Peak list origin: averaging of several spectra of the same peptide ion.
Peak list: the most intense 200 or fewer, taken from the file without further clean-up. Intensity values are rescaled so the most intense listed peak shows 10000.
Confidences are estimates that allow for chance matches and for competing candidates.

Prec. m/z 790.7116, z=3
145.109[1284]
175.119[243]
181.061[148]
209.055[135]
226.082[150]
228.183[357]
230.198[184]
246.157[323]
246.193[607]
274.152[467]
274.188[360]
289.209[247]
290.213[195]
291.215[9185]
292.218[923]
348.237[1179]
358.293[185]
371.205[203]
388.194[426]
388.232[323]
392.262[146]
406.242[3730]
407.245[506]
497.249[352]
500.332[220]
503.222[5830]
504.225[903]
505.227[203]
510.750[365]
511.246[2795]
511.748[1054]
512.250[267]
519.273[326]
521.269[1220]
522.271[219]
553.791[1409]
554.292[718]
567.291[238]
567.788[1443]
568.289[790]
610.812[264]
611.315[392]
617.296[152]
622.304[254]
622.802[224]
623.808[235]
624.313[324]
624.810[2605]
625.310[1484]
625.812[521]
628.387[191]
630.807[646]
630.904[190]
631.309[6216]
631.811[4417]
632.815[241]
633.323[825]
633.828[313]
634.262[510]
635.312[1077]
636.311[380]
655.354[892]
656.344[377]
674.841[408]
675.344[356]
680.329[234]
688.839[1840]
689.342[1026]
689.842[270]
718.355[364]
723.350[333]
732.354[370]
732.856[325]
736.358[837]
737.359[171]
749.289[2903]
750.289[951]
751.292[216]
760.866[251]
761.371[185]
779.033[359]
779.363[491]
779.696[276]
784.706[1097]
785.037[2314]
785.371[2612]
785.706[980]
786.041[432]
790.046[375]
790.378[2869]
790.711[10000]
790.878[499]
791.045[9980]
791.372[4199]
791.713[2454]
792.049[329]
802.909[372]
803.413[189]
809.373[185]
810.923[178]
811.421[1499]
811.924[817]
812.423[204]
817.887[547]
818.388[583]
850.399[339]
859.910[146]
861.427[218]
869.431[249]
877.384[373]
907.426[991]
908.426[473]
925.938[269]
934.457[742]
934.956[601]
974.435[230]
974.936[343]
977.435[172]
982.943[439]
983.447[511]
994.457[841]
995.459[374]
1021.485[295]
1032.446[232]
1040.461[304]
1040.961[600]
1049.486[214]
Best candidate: [iTRAQ4plex]-ENDMDK[iTRAQ4plex]INQSGNTNDDK[iTRAQ4plex]
Reliability: confident
Explained intensity: 76%; Order not shown by the fragments: none
Peak labels: y1 (291.22), y2 (406.24), y3 (521.27), y4 (635.31), y5 (736.36), y6 (850.40), y7 (907.43), y8 (994.46), y12++ (811.42), y14++ (934.46), b1 (274.15), b2 (388.19), b3 (503.22), b4 (634.26), b5 (749.29), b6 (1021.49), b6++ (511.25), b7++ (567.79), b8++ (624.81), b9++ (688.84), b10++ (732.35), b11++ (760.87), b12++ (817.89), b15++ (982.94), b16++ (1040.46), y1-NH3 (274.19), y2-H2O (388.23), y4-H2O (617.30), y5-H2O (718.36), y8-NH3 (977.44), y12-NH3++ (802.91), y14-NH3++ (925.94), b9-NH3++ (680.33), b10-H2O++ (723.35), b12-NH3++ (809.37), b15-NH3++ (974.44), a1 (246.16), prec-H2O+++ (784.71), prec-NH3+++ (785.04), prec+++ (790.71), int(K[iTRAQ4plex]IN) (500.33), int(MDK[iTRAQ4plex]) (519.27), int(K[iTRAQ4plex]INQ) (628.39), tag ion (145.11), y1 M+1 (292.22), y2 M+1 (407.25), b3 M+1 (504.23), b3 M+2 (505.23), b6++ M+1 (511.75), b6++ M+2 (512.25), y3 M+1 (522.27), b7++ M+1 (568.29), b8++ M+1 (625.31), b8++ M+2 (625.81), y4 M+1 (636.31), b9++ M+1 (689.34), b9++ M+2 (689.84), b10++ M+1 (732.86), y5 M+1 (737.36), b5 M+1 (750.29), b5 M+2 (751.29), b11++ M+1 (761.37), prec-NH3+++ M+1 (785.37), prec-NH3+++ M+2 (785.71), prec-NH3+++ M+3 (786.04), prec+++ M+1 (791.05), prec+++ M+2 (791.37), prec+++ M+3 (791.71), y12-NH3++ M+1 (803.41), y12++ M+1 (811.92), y12++ M+2 (812.42), b12++ M+1 (818.39), y7 M+1 (908.43), y14++ M+1 (934.96), b15-NH3++ M+1 (974.94), b15++ M+1 (983.45), y8 M+1 (995.46), b16++ M+1 (1040.96)

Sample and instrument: This sample is of Plasmodium falciparum origin. The fragments were produced by HCD.